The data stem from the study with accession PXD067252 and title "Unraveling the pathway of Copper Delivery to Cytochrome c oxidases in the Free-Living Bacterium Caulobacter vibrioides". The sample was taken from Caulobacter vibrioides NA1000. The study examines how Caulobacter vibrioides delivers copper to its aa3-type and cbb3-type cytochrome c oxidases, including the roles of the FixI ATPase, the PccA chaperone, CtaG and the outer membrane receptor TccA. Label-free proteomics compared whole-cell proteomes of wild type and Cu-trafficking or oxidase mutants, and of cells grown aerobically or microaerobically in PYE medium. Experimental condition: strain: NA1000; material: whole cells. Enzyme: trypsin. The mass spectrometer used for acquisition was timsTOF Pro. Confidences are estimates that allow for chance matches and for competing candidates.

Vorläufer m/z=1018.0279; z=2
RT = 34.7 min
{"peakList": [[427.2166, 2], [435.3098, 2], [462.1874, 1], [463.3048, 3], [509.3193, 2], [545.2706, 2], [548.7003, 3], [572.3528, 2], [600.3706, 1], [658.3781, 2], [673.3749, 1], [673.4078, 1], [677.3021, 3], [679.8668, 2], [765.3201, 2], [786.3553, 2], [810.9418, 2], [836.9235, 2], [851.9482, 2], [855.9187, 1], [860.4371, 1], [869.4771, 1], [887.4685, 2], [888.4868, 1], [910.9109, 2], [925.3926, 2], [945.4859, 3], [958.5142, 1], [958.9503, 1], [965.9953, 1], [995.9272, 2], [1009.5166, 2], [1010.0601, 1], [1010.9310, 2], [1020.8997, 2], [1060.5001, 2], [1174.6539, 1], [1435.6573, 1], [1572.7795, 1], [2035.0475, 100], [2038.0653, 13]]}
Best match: VLLHHGTEAPFC[Carbamidomethyl]GGLLGEK
Conf.: good, 90%
Lower-ranked matches: nothing close
Modifications: carbamidomethylation on C12
Chemical formula: C91H143N25O26S
Intensity explained: 65%
Cleavages seen: 6 of 18
Organism: Caulobacter vibrioides
Order not fixed by the main ion series: V1-H4, G6-E8, P10-C12, G13-L16, G17-K19
Identified fragments: 435.3098 -> a4; 463.3048 -> b4; 600.3706 -> b5; 673.3749 -> y7; 851.9482 -> b16++; 869.4771 -> b8-H2O; 887.4685 -> b8; 958.5142 -> b9; 1009.5166 -> precursor-NH3++; 1060.5001 -> y10-NH3; 2035.0475 -> precursor